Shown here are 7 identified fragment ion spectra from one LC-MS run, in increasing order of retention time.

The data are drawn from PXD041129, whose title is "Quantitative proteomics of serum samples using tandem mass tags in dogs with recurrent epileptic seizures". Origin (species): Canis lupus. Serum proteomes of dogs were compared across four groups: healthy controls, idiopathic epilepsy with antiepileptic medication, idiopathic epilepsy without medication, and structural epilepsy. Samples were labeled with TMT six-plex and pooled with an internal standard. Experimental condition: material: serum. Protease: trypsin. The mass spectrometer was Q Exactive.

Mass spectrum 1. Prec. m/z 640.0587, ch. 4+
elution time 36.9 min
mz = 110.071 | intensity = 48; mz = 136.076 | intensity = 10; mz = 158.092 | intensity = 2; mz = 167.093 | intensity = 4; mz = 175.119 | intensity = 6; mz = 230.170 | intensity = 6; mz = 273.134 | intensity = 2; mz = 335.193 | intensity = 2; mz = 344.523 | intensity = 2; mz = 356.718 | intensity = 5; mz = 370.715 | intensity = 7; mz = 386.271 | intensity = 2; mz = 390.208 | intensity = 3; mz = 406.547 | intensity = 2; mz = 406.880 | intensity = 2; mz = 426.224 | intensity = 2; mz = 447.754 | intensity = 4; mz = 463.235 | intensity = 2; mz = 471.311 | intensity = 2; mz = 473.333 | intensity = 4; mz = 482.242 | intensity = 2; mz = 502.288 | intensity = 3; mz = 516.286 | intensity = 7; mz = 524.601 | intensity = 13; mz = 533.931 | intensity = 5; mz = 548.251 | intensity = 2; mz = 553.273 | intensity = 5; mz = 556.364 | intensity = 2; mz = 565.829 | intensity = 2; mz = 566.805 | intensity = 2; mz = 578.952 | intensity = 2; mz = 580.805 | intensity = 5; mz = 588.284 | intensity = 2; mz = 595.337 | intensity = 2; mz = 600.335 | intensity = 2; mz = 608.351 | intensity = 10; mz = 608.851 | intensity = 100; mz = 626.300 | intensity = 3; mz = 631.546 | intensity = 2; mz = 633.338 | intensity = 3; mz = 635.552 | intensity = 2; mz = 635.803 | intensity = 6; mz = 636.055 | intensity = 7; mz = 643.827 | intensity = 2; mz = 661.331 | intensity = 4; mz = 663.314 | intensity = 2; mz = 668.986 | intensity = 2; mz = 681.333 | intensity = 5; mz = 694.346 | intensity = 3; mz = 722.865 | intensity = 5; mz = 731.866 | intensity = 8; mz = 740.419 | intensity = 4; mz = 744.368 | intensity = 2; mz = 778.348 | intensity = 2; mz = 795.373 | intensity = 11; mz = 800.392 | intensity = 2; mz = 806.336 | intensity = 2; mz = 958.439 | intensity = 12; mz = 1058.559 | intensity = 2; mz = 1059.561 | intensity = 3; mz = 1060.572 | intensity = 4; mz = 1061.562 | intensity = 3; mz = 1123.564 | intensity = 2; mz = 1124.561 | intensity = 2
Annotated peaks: 110.071 (immonium H), 958.439 (y7), 795.373 (y6), 136.076 (immonium Y), 731.866 (b13++), 516.286 (b8++), 370.715 (b5++), 636.055 (p-NH3++++ 13C), 230.170 (cleaved tag), 635.803 (p-NH3++++), 175.119 (y1), 580.805 (b9++), 722.865 (b13-H2O++), 533.931 (b14+++), 553.273 (y4), 681.333 (y5), 447.754 (b7++), 740.419 (b5), 694.346 (b12-H2O++), 390.208 (y3), 626.300 (b16+++), 635.552 (p-H2O++++), 548.251 (y8++), 406.880 (b10+++ 13C), 344.523 (b8+++), 386.271 (b1), 668.986 (b17+++), 588.284 (b15+++), 406.547 (b10+++), 663.314 (y5-H2O), 158.092 (y1-NH3), 800.392 (b14++), 778.348 (y6-NH3), 643.827 (b11-H2O++)
What it could be:
  (+229.16)-RPGAEPGHEGSTGHYNQYSQR [confident]

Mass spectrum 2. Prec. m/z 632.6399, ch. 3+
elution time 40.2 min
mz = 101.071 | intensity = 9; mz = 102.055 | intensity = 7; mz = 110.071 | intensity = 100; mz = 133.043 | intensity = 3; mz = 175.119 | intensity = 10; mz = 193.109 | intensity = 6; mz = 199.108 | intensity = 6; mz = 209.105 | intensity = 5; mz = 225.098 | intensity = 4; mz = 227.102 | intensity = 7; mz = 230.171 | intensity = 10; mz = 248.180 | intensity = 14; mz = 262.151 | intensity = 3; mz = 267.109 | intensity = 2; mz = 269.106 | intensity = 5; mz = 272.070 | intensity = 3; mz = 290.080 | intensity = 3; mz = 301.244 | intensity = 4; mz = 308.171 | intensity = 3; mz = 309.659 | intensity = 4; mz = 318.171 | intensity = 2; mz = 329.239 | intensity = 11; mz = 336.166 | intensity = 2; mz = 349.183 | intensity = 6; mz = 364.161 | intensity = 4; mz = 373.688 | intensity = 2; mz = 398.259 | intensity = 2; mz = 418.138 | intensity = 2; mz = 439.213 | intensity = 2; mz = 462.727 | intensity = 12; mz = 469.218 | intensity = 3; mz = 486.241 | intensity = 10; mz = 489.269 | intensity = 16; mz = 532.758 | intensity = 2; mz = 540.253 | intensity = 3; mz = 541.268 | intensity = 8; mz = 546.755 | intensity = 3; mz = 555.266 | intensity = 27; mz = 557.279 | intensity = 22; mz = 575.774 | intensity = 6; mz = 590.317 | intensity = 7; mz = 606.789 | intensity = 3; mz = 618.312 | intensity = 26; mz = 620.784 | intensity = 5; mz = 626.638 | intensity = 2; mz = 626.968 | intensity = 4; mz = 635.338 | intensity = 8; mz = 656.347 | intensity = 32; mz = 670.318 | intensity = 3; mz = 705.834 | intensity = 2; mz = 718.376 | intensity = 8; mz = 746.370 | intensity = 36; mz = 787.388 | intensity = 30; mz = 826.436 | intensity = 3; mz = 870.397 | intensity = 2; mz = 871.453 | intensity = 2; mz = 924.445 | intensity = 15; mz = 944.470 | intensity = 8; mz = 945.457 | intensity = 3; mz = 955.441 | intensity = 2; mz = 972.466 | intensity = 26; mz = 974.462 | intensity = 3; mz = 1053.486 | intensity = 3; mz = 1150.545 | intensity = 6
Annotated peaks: 110.071 (immonium H), 746.370 (b4), 656.347 (y6), 787.388 (y7), 555.266 (b7++), 618.312 (b3), 972.466 (b6), 557.279 (y5), 489.269 (b2), 924.445 (y8), 462.727 (y8++), 329.239 (b1), 175.119 (y1), 486.241 (y4), 230.171 (cleaved tag), 101.071 (immonium Q), 718.376 (a4), 944.470 (a6), 590.317 (a3), 227.102 (int(PE)), 102.055 (immonium E), 199.108 (int(PE-CO)), 1150.545 (y10), 349.183 (y3), 575.774 (y10++), 269.106 (int(HM)), 209.105 (int(AH)), 620.784 (b8++), 626.968 (p-NH3+++), 364.161 (int(PEH)), 301.244 (a1), 225.098 (int(HS)), 670.318 (b9++), 262.151 (y2), 469.218 (y4-NH3), 1053.486 (y9), 308.171 (int(VAH)), 272.070 (int(C(+57.02)E-H2O)), 290.080 (int(C(+57.02)E)), 546.755 (b7-NH3++), 540.253 (y5-NH3), 133.043 (immonium C(cam)), 267.109 (int(EH)), 955.441 (b6-NH3), 626.638 (p-H2O+++), 418.138 (int(C(+57.02)EQ)), 439.213 (int(HMVA)), 705.834 (b10++)
What it could be:
  (+229.16)-VC(+57.02)EQPEHMVAHSSR [confident]

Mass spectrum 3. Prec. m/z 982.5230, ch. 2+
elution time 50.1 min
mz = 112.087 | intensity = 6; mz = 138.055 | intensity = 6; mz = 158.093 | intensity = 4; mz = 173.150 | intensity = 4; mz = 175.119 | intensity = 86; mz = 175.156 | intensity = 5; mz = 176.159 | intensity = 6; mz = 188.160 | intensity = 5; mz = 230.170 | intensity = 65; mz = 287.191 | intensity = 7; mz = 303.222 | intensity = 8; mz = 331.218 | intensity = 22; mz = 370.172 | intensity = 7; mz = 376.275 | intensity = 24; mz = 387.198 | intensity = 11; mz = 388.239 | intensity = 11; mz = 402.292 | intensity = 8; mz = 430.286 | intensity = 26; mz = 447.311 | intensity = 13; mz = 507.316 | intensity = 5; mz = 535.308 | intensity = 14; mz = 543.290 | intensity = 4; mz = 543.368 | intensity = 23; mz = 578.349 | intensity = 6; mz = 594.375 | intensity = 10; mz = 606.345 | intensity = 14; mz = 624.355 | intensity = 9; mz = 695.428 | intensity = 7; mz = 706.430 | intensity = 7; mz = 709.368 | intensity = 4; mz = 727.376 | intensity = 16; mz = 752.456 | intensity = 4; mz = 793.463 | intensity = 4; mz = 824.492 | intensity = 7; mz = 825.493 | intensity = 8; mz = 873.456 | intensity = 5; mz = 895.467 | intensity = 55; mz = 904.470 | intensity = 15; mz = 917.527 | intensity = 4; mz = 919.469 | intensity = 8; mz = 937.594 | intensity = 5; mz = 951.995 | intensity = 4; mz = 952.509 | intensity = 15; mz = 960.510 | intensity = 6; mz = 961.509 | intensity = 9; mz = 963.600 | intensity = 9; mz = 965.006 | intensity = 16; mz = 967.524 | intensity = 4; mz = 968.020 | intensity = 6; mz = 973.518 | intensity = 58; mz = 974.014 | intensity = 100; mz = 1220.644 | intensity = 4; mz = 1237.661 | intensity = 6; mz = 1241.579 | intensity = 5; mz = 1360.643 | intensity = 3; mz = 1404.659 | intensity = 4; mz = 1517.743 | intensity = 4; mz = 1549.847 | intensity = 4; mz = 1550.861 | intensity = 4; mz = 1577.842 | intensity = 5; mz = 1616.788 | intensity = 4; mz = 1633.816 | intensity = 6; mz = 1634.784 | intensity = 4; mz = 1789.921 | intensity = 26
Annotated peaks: 974.014 (p-NH3++), 175.119 (y1), 230.170 (cleaved tag), 973.518 (p-H2O++), 895.467 (b15++), 1789.921 (b15), 430.286 (b2), 543.368 (b3), 331.218 (b1), 727.376 (y7), 387.198 (y3), 303.222 (a1), 402.292 (a2), 370.172 (y3-NH3), 706.430 (b4), 1237.661 (b9), 112.087 (immonium R-NH3), 1633.816 (y15), 1577.842 (b13), 1241.579 (y12-NH3), 967.524 (b7), 793.463 (b5), 1404.659 (y13-NH3), 1220.644 (b9-NH3), 709.368 (y7-H2O), 1550.861 (a13 13C), 543.290 (y5), 1616.788 (y15-NH3), 158.093 (y1-NH3), 1517.743 (y14-NH3), 1549.847 (a13)
What it could be:
  (+229.16)-TVIYSSSNRPSGVPDR [confident]

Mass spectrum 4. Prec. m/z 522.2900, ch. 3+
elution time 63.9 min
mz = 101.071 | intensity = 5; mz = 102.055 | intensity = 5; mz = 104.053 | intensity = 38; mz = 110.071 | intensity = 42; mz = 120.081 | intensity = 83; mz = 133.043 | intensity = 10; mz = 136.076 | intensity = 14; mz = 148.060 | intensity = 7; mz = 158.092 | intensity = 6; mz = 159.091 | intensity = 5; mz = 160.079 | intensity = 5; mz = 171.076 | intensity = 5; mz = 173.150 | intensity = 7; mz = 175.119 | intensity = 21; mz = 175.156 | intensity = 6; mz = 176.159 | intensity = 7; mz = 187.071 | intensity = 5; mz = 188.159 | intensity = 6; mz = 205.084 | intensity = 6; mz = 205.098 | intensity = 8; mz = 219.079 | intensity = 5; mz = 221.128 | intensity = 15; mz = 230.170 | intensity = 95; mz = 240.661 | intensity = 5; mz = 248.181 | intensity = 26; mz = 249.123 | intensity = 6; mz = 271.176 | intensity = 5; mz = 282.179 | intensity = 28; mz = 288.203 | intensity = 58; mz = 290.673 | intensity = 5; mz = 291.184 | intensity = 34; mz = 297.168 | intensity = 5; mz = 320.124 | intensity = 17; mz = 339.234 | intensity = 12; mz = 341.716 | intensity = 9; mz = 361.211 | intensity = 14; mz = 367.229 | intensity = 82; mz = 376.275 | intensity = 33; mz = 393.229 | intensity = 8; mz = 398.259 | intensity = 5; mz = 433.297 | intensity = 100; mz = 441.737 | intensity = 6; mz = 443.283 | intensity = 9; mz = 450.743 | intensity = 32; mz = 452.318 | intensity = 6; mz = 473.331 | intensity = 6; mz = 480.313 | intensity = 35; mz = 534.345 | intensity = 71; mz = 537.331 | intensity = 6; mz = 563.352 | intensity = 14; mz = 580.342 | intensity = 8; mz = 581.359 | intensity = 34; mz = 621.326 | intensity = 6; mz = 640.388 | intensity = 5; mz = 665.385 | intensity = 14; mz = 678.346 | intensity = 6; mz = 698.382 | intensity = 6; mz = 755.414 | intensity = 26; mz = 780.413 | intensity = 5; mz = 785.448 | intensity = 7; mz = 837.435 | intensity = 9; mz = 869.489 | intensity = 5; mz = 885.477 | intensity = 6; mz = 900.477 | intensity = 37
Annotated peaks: 433.297 (y2), 230.170 (cleaved tag), 120.081 (immonium F), 367.229 (b1), 534.345 (y3), 110.071 (immonium H), 104.053 (immonium M), 900.477 (b6), 480.313 (b2), 291.184 (b3++), 581.359 (b3), 376.275 (y1), 450.743 (b6++), 282.179 (b3-H2O++), 320.124 (int(FGD)), 221.128 (int(TF-CO)), 665.385 (y4), 563.352 (b3-H2O), 339.234 (a1), 837.435 (y6), 393.229 (b5++), 205.098 (int(FG)), 785.448 (b5), 452.318 (a2), 249.123 (int(TF)), 441.737 (b6-H2O++), 780.413 (y5), 240.661 (b2++)
What it could be:
  (+229.16)-HITFGDMTGK(+229.16) [confident]

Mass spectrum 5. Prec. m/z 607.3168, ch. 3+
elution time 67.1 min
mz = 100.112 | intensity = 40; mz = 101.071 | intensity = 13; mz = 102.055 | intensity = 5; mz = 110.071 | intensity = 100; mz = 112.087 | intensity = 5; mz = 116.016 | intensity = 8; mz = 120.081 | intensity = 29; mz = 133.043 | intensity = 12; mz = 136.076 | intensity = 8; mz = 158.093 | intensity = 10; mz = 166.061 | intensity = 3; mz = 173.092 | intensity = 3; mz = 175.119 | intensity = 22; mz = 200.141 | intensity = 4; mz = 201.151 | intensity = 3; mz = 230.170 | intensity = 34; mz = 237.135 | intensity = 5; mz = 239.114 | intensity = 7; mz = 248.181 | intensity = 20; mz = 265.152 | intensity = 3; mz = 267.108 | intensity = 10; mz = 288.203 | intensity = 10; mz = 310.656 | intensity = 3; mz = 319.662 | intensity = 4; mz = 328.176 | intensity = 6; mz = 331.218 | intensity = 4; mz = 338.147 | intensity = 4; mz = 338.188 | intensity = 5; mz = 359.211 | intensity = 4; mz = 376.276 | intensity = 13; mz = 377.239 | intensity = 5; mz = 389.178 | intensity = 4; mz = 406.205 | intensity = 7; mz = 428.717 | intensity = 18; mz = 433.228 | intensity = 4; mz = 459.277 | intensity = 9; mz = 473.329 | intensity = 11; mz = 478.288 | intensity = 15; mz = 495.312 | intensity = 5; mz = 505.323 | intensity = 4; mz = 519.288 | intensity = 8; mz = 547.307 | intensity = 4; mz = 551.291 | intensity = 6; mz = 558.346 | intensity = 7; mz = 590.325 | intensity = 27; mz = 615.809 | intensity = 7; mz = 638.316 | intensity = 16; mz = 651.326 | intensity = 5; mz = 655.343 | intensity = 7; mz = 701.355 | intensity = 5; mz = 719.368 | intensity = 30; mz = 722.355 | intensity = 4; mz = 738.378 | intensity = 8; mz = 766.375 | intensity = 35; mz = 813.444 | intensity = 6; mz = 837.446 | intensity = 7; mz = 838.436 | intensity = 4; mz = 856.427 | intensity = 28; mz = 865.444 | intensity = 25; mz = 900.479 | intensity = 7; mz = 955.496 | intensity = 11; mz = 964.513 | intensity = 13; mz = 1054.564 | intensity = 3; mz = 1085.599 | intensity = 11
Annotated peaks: 110.071 (immonium H), 766.375 (b4), 230.170 (cleaved tag), 719.368 (y7), 120.081 (immonium F), 856.427 (y8), 590.325 (y6), 865.444 (b5), 175.119 (y1), 428.717 (y8++), 638.316 (b3), 478.288 (b2), 964.513 (b6), 101.071 (immonium Q), 133.043 (immonium C(cam)), 955.496 (y9), 267.108 (int(HE)), 158.093 (y1-NH3), 519.288 (y5), 738.378 (a4), 406.205 (y4), 239.114 (int(HE-CO)), 837.446 (a5), 615.809 (b8++), 551.291 (b7++), 377.239 (b1), 237.135 (int(VH)), 102.055 (immonium E), 112.087 (immonium R-NH3), 701.355 (y7-H2O), 651.326 (b9++), 389.178 (y4-NH3), 722.355 (y13++), 338.147 (int(HEA)), 1054.564 (y10)
What it could be:
  (+229.16)-FTC(+57.02)QVVHEALSGSR [confident]

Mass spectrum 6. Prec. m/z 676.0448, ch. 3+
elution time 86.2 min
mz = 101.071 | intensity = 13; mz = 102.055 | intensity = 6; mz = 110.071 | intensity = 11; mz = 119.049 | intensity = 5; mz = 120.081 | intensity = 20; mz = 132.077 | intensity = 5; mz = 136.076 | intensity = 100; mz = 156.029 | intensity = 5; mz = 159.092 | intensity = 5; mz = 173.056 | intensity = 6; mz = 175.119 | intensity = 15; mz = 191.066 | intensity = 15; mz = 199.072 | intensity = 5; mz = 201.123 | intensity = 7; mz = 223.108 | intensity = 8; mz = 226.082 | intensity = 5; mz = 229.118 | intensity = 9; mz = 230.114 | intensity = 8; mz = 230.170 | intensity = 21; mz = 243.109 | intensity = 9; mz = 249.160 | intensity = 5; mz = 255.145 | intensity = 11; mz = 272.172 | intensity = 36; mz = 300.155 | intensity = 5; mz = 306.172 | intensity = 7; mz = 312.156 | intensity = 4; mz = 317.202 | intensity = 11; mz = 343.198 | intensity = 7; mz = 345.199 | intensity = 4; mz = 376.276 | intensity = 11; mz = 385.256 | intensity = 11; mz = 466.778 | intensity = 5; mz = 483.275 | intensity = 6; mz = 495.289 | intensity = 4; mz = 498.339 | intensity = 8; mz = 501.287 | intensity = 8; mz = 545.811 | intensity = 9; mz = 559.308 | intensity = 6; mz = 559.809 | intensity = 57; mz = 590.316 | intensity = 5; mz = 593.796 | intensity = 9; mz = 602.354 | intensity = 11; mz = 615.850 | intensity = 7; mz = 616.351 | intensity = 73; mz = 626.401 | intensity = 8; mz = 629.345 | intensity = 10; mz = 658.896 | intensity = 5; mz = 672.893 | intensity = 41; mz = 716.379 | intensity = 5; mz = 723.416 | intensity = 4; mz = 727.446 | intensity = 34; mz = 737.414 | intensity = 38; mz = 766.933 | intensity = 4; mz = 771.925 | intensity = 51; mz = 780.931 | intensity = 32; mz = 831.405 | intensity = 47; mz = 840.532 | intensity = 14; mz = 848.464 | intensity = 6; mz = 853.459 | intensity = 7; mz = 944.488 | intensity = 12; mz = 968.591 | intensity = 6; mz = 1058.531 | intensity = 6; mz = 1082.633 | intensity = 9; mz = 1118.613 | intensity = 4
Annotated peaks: 831.405 (b6), 272.172 (y2), 727.446 (y6), 230.170 (cleaved tag), 175.119 (y1), 840.532 (y7), 101.071 (immonium Q), 944.488 (b7), 317.202 (b1), 255.145 (y2-NH3), 385.256 (y3), 629.345 (b4), 1082.633 (y9), 498.339 (y4), 501.287 (b3), 626.401 (y5), 343.198 (int(QIT)), 968.591 (y8), 1058.531 (b8), 483.275 (b3-H2O), 716.379 (b5)
What it could be:
  (+229.16)-SPSQSDINQITQLLPR [confident]

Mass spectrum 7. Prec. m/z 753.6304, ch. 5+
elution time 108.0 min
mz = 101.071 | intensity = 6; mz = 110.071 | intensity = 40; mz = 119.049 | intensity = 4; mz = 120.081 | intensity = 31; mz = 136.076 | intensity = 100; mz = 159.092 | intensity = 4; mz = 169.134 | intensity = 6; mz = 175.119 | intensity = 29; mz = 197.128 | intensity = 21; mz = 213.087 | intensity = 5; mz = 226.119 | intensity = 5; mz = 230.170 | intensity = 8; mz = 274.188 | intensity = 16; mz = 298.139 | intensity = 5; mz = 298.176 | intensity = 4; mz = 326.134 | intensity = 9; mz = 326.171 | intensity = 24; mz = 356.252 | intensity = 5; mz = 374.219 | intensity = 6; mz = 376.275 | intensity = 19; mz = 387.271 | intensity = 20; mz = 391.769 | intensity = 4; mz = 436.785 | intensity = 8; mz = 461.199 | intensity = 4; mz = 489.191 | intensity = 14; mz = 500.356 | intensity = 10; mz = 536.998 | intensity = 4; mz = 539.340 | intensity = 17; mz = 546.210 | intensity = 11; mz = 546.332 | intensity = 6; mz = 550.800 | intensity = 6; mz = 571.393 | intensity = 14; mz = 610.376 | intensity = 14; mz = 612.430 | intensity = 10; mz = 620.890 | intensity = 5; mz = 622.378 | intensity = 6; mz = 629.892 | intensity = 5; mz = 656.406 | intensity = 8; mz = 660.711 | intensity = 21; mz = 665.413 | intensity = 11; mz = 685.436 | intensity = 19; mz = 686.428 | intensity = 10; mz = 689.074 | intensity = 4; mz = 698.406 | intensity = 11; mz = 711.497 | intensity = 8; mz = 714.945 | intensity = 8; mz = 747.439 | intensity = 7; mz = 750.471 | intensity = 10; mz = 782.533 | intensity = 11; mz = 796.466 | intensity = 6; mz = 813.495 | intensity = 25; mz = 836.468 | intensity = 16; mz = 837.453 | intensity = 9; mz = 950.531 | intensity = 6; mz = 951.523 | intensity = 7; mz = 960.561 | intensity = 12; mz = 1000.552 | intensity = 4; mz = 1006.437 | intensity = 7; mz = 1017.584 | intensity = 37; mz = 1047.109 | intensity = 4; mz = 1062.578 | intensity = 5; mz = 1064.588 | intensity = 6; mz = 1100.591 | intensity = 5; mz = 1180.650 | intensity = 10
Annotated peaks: 136.076 (immonium Y), 110.071 (immonium H), 326.171 (int(DLP)), 660.711 (b15+++), 376.275 (y1), 539.340 (y2), 836.468 (y14++), 610.376 (y3), 665.413 (b9++), 698.406 (b16+++), 750.471 (b11++), 230.170 (cleaved tag), 656.406 (b9-H2O++), 436.785 (b4++), 714.945 (b10++), 747.439 (y4), 546.332 (b12+++), 950.531 (y16++), 622.378 (b14+++), 374.219 (y4++), 1064.588 (y18++), 226.119 (int(PGA)), 1062.578 (y7), 629.892 (b8++), 620.890 (b8-H2O++), 1047.109 (b16++)
What it could be:
  (+229.16)-K(+229.16)VADALTTAVAHLDDLPGALSALSDLHAYK(+229.16) [fairly confident]